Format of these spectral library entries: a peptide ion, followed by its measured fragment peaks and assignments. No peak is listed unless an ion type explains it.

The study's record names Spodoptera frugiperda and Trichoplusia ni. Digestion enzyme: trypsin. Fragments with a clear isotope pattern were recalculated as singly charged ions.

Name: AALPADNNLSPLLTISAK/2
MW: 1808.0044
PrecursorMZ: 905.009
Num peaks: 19
141.102 10 internal PA-CO
147.112 11 y(1)
169.098 8 internal PA
211.145 8 internal LP
284.124 29 internal PAD
305.183 37 y(3)
398.166 7 internal PADN
418.264 9 y(4)
519.315 24 y(5)
625.293 18 internal PADNNL
632.406 9 y(6)
768.927 9 y(15)-NH3++
842.536 88 y(8)
929.565 100 y(9)
1042.649 26 y(10)
1156.684 11 y(11)
1270.745 25 y(12)
1385.746 23 y(13)
1553.848 33 y(15)
How sure: 99%